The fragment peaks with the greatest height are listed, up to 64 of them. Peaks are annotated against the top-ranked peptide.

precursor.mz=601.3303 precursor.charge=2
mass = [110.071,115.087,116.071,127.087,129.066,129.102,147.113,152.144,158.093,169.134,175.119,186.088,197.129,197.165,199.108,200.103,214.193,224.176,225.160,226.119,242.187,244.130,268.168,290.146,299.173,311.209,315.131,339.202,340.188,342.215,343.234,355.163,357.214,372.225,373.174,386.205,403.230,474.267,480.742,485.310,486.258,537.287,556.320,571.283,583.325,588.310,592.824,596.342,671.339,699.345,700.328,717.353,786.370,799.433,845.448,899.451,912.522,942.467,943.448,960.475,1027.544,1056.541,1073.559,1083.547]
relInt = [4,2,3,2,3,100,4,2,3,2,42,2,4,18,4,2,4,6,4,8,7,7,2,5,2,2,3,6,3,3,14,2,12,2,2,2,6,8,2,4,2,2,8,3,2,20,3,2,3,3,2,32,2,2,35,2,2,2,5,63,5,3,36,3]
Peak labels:
| m/z | ion |
|---|---|
| 175.12 | y1 +R |
| 290.15 | y2 +D |
| 403.23 | y3 +L |
| 474.27 | y4 +A |
| 588.31 | y5 +N |
| 717.35 | y6 +E |
| 845.45 | y7 +K |
| 960.48 | y8 +D |
| 480.74 | y8++ |
| 1073.56 | y9 +L |
| 537.29 | y9++ |
| 242.19 | b2 +KL |
| 357.21 | b3 +D |
| 485.31 | b4 +K |
| 799.43 | b7 +ENA |
| 912.52 | b8 +L |
| 1027.54 | b9 +D |
| 158.09 | y1-NH3 |
| 386.21 | y3-NH3 |
| 571.28 | y5-NH3 |
| 699.35 | y6-H2O |
| 700.33 | y6-NH3 |
| 942.47 | y8-H2O |
| 943.45 | y8-NH3 |
| 1056.54 | y9-NH3 |
| 224.18 | b2-H2O |
| 225.16 | b2-NH3 |
| 339.20 | b3-H2O |
| 340.19 | b3-NH3 |
| 596.34 | b5-H2O |
| 214.19 | a2 |
| 186.09 | internal NA |
| 244.13 | internal DK |
| 299.17 | internal NAL |
| 315.13 | internal ENA |
| 355.16 | internal DKE-H2O |
| 373.17 | internal DKE |
| 486.26 | internal LDKE |
Best candidate: KLDKENALDR, 50% / KLDKENAIDR, 50%
The I/L forms fit the peaks equally well.
Neutral mass: 1200.646 Da

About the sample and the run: Sampled organism(s): Homo sapiens. Sample details: clinical group: histologically normal; time: adult; material: rectum; extract: basic reversed-phase peptide fractionation; method: basic reversed-phase fractionation, LTQ Orbitrap Elite; fraction: 14. Dissociation method: HCD.